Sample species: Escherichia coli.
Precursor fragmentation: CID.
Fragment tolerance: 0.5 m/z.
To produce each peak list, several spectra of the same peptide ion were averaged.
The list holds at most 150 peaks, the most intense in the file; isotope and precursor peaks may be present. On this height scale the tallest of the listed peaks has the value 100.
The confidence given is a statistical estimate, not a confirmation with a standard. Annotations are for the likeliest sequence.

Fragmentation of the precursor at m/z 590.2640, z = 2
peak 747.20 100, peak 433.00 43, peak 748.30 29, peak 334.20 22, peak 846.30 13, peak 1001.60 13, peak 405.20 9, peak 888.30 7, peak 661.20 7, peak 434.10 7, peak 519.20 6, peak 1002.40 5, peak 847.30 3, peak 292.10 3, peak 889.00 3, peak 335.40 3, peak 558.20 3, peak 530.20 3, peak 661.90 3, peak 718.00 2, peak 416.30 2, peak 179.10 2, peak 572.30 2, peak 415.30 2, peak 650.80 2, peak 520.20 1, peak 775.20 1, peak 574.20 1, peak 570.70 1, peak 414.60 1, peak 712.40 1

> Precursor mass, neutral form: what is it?
1178.513 Da, i.e. (m/z − 1.00728) × 2.

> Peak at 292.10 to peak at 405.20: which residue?
The gap comes to 113.10. The residue that fits is leucine or isoleucine (L/I), residue mass 113.08.

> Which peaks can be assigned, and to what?
179.10 (y1+); 292.10 (y2+); 405.20 (y3+); 519.20 (y5+); 747.20 (y7+); 846.30 (y8+); 334.20 (b3+); 433.00 (b4+); 530.20 (b5+); 661.20 (b6+); 718.00 (b7+); 775.20 (b8+); 888.30 (b9+); 1001.60 (b10+); 434.10 (b4+ isotope); 520.20 (y5+ isotope); 748.30 (y7+ isotope); 847.30 (y8+ isotope); 1002.40 (b10+ isotope)

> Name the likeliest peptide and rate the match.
{"DAM[+15.9949]VPMGGLLC[+57.0215]": "99%"}